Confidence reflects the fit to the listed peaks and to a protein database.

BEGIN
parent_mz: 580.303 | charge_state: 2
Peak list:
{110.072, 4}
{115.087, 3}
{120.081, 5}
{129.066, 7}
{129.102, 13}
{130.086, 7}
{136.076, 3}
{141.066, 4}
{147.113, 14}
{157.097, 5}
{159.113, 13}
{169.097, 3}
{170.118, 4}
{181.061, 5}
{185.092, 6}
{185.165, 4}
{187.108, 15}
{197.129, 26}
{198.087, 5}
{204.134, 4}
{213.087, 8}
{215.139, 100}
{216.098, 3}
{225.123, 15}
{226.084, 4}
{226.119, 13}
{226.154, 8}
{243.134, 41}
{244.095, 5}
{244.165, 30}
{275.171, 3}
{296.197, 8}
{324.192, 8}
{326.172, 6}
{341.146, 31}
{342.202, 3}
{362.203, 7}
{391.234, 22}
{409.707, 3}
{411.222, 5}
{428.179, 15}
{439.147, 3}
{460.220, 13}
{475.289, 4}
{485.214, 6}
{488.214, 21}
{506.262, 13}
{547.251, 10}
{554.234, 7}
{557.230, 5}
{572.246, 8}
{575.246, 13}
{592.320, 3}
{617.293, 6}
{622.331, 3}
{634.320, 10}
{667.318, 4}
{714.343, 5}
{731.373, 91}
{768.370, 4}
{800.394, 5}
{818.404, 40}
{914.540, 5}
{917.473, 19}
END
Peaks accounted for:
| m/z | ion |
|---|---|
| 147.113 | y1 +K |
| 244.165 | y2 +P |
| 391.234 | y3 +F |
| 506.262 | y4 +D |
| 634.320 | y5 +Q |
| 731.373 | y6 +P |
| 818.404 | y7 +S |
| 409.707 | y7²⁺ |
| 917.473 | y8 +V |
| 243.134 | b2 +EL |
| 342.202 | b3 +V |
| 129.102 | y1-H2O |
| 130.086 | y1-NH3 |
| 226.154 | y2-H2O |
| 617.293 | y5-NH3 |
| 714.343 | y6-NH3 |
| 800.394 | y7-H2O |
| 225.123 | b2-H2O |
| 324.192 | b3-H2O |
| 411.222 | b4-H2O |
| 215.139 | a2 |
| 157.097 | internal SP-CO |
| 159.113 | internal VS-CO |
| 169.097 | internal VS-H2O |
| 185.092 | internal SP |
| 187.108 | internal VS |
| 216.098 | internal QD-CO |
| 226.119 | internal PQ |
| 244.095 | internal QD |
| 341.146 | internal PQD |
| 428.179 | internal SPQD |
| 488.214 | internal PQDF |
| 120.081 | imm. F |
Leading candidate: ELVSPQDFPK
How sure: secure
Modified residues: none | Formula: C53H82N12O17 | Theoretical neutral mass: 1158.5921 Da | Bond coverage: 8 of 9 | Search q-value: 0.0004 | Residues the ladder does not order: E1-L2

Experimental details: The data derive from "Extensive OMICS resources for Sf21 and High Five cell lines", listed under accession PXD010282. The study covers Spodoptera frugiperda and Trichoplusia ni. Recorded for this sample: strain: Sf21; material: cells; extract: tryptic peptides, high pH reversed-phase prefractionated; method: MaxQuant Andromeda peak list, HCD FTMS. Digestion was done with trypsin. These are deconvoluted peaks, so an ion of higher charge, the precursor included, can appear at its 1+ m/z.